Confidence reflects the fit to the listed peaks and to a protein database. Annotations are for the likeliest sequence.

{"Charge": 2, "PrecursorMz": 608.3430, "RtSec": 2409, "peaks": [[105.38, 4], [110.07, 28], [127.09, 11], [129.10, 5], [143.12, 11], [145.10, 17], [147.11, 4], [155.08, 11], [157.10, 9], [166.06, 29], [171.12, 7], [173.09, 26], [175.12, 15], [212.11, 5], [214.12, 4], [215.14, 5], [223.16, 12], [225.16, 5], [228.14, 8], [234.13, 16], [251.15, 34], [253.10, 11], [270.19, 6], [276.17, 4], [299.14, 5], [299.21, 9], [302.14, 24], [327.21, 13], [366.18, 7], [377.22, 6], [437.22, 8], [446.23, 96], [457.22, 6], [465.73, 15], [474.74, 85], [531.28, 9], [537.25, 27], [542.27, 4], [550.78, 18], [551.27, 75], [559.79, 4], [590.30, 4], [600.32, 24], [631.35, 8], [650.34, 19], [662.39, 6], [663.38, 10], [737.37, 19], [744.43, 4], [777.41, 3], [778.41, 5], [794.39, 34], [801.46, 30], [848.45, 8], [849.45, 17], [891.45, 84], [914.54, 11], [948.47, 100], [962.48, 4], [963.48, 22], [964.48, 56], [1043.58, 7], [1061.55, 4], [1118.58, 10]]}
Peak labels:
- 147.11: y1
- 631.35: y6
- 744.43: y7
- 801.46: y8
- 914.54: y9
- 1043.58: y10
- 173.09: b2
- 302.14: b3
- 129.10: y1-H2O
- 155.08: b2-H2O
- 145.10: a2
Proposed peptide: TAEIGLEQAGVK (strong, 90%)
PTMs: none
Mass error: +17.1 ppm
Bonds covered: 6 of 11
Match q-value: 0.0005
Protein match: Dihydrolipoyl dehydrogenase (lpdA, A0A1D2LH46)
Residues: 278-289
Measured neutral mass: 1214.671 Da
Specificity: one end was not made by the enzyme

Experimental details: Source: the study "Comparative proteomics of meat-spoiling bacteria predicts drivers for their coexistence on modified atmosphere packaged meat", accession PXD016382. Sample conditions: material: bacterial cells; medium: meat simulation medium; time: exponential growth phase. Enzyme used for proteolysis: trypsin. Recorded with HCD fragmentation (instrument: Q Exactive HF-X).